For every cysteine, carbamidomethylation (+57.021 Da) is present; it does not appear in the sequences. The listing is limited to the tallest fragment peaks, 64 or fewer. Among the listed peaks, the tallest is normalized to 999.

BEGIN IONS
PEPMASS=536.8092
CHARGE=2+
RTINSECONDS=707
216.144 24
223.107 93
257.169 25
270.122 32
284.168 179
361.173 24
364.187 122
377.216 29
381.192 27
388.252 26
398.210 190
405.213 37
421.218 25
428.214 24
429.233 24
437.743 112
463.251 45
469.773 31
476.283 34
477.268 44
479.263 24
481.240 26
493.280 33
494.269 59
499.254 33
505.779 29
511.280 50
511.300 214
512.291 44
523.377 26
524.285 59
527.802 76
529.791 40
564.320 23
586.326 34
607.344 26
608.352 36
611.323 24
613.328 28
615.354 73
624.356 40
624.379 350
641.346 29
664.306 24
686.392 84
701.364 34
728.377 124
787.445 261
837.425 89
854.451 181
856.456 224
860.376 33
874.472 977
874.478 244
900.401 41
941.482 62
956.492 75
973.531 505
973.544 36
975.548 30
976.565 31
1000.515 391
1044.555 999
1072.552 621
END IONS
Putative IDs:
#1 VVSYILNHK, probability 99%
Molecular formula: C50H81N13O13; Calculated mass: 1071.6077 Da; Error: -3.6 ppm; Species: Saccharomyces cerevisiae; Observed mass: 1071.604 Da
Fragment assignments:
- 284.17: y2+
- 364.19: int. SYI
- 381.19: y3-NH3+
- 398.21: y3+
- 429.23: y7-NH3++
- 437.74: y7++
- 463.25: int. VSYI
- 477.27: int. SYIL
- 494.27: y4-NH3+
- 511.30: y4+
- 527.80: parent-H2O++
- 624.38: y5+
- 787.45: y6+
- 856.46: y7-H2O+
- 874.48: y7+
- 973.54: y8+

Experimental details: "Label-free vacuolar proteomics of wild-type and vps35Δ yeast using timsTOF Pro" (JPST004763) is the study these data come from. organism=Saccharomyces cerevisiae. Sample conditions: strain: BY4741; material: isolated vacuoles; genotype: vps35 deletion; time: stationary phase. The protease used was trypsin. MS instrument: timsTOF Pro.